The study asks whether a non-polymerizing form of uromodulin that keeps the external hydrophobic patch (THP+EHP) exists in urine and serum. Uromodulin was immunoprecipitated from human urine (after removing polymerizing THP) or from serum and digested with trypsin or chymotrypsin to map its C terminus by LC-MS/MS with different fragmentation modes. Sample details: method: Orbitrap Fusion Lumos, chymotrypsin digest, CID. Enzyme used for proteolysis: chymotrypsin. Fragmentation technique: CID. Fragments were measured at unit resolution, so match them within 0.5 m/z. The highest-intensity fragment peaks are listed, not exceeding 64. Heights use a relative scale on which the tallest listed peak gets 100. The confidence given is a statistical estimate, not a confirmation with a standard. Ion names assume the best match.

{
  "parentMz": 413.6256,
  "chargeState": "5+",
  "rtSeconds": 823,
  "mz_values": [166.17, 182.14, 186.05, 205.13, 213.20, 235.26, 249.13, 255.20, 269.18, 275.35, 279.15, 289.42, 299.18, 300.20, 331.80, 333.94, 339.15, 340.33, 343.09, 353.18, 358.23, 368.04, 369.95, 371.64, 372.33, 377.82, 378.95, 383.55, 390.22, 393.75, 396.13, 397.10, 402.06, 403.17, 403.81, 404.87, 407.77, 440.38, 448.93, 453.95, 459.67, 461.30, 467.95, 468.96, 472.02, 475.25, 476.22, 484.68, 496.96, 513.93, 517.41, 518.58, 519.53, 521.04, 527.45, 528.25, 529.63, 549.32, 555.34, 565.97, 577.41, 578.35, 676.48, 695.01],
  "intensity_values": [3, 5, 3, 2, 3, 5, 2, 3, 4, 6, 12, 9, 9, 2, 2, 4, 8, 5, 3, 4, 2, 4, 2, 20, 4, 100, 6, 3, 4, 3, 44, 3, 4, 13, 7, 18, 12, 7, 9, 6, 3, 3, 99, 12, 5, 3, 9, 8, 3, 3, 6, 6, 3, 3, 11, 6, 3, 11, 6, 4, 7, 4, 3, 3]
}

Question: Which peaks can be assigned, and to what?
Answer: y1 +Y 182.14, y7^2 448.93, y9^3 +PH 377.82, b4 440.38, b5 +H 577.41, b5^2 289.42, b6 +V 676.48, b7^2 +E 403.17, b8^2 +E 467.95, a5 549.32

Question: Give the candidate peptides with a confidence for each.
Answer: ARLVHVEEPHTETVRKY
Chance of being right: 99%

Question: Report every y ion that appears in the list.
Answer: y1, y7 and y9.

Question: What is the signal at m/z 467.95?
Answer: What appears at m/z 467.95 is b8^2, namely the first 8 residues (ARLVHVEE), charge 2+.